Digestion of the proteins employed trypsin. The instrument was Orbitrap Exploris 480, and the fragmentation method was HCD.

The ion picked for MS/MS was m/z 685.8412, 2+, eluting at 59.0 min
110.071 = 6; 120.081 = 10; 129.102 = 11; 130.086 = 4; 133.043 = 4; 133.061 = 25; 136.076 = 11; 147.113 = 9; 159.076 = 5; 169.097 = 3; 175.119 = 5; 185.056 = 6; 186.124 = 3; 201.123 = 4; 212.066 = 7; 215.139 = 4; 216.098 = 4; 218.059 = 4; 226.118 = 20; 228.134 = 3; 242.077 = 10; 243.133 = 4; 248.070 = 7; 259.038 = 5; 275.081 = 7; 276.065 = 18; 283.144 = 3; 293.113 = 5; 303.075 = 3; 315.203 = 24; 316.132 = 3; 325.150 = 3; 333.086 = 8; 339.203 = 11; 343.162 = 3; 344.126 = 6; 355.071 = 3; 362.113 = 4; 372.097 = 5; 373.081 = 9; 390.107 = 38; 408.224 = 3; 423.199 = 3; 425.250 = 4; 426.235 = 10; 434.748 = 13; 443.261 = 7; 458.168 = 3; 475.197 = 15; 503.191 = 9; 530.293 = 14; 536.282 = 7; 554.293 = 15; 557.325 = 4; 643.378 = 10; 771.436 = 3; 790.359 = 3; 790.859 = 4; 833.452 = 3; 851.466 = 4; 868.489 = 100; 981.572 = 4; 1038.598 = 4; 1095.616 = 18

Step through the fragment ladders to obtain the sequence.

With a charge of 2+, the precursor at m/z 685.8412 amounts to 1369.668 Da as a neutral molecule.

y fragments, read from the C-terminus, starting with one water and one proton (19.018):
y1 147.113: +128.095 = K
y3 315.203: +168.090 = a gap consistent with A + P
y4 443.261: +128.058 = Q
y5 530.293: +87.032 = S
y6 643.378: +113.085 = L/I
y7 771.436: +128.058 = Q
y8 868.489: +97.053 = P
y9 981.572: +113.083 = L/I
y10 1038.598: +57.026 = G
y11 1095.616: +57.018 = G
Remainder from the last y ion to MH+: 275.06 = a gap consistent with C(+57.02) + D

b series, N-terminal residue first, counted from a proton (1.007):
b2 276.065: +275.058 = a gap consistent with C(+57.02) + D
b3 333.086: +57.021 = G
b4 390.107: +57.021 = G
b5 503.191: +113.084 = L/I

Partial sequence: (275.058 Da)GGLPQLSQ(168.090 Da)K. Any L could be I.

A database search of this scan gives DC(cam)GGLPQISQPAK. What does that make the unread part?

- DC(cam): calculated 275.058, observed 275.058
- PA: calculated 168.090, observed 168.090
Total: 1369.666 Da calculated, 1369.668 Da from the precursor.

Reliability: 0.99
Peaks accounted for: 147.11 [y1+ +K]; 315.20 [y3+ +PA]; 443.26 [y4+ +Q]; 530.29 [y5+ +S]; 643.38 [y6+ +I]; 771.44 [y7+ +Q]; 868.49 [y8+ +P]; 434.75 [y8++]; 981.57 [y9+ +L]; 1038.60 [y10+ +G]; 1095.62 [y11+ +G]; 276.07 [b2+ +DC(cam)]; 333.09 [b3+ +G]; 390.11 [b4+ +G]; 503.19 [b5+ +L]; 129.10 [y1-H2O+]; 130.09 [y1-NH3+]; 201.12 [y2-NH3+]; 425.25 [y4-H2O+]; 426.24 [y4-NH3+]; 851.47 [y8-NH3+]; 372.10 [b4-H2O+]; 248.07 [a2+]; 362.11 [a4+]; 475.20 [a5+]; 169.10 [int. PA]; 216.10 [int. SQ]; 218.06 [int. C(cam)G]; 226.12 [int. PQ]; 228.13 [int. GGL]; 275.08 [int. C(cam)GG]; 339.20 [int. LPQ]; 554.29 [int. PQISQ]; 133.04 [C(cam) immonium]